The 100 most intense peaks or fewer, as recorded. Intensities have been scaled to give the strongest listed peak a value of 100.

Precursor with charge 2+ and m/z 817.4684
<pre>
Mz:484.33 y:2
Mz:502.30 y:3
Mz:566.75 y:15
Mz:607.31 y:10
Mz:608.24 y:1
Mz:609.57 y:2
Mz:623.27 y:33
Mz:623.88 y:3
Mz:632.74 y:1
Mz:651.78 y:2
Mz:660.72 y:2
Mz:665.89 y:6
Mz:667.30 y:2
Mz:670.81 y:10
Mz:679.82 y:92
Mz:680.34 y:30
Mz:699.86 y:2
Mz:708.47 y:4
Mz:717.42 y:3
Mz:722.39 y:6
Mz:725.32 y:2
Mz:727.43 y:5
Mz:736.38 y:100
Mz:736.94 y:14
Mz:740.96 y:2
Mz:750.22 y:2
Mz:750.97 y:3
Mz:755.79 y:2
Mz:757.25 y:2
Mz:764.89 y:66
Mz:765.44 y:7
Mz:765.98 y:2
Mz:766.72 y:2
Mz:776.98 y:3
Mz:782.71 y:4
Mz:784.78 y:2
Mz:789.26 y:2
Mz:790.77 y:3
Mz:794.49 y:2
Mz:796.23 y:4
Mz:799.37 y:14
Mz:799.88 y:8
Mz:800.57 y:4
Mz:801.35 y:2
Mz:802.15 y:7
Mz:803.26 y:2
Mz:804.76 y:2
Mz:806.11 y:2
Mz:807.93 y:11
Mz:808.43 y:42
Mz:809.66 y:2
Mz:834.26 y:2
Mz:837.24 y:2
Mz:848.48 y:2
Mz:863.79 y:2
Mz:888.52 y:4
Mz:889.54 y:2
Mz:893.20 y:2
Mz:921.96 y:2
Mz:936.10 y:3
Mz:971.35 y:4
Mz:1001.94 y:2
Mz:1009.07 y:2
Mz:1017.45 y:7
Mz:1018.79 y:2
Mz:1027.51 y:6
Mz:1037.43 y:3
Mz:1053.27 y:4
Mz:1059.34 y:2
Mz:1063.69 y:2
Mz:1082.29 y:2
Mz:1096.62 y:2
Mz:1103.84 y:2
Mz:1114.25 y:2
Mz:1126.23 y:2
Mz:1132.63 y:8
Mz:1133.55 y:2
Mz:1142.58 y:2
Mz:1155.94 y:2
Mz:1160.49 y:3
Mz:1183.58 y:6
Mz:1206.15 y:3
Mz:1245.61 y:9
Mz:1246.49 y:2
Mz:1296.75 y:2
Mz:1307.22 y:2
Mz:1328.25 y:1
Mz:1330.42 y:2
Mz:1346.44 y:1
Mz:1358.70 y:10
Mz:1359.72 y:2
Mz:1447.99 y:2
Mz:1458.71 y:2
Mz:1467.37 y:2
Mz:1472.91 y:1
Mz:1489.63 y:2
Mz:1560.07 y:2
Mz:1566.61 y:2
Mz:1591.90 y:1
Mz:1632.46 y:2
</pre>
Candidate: LSLHRPALEDLLLGS [confident, 99%]
Modified residues: none; Molecular formula: C73H124N20O22; Monoisotopic mass: 1632.9199 Da; Explained intensity: 63%; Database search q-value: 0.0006
Annotation:
502.30 y5
566.75 b10²⁺
607.31 b5
608.24 b5+i
623.27 b11²⁺
670.81 b12-H2O²⁺
679.82 b12²⁺
717.42 y13²⁺
736.38 b13²⁺
764.89 b14²⁺
808.43 precursor-H2O²⁺
888.52 b8
889.54 b8+i
1017.45 b9
1027.51 y10
1132.63 b10
1133.55 b10+i
1183.58 y11
1245.61 b11
1246.49 b11+i
1358.70 b12
1359.72 b12+i

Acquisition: Species: Homo sapiens. Recorded for this sample: material: blood serum; extract: monomeric IgA1 fraction. Proteins were proteolysed with trypsin. Mass spectrometer: LTQ Orbitrap Velos. Fragment masses are of low resolution, good to about 0.5 m/z.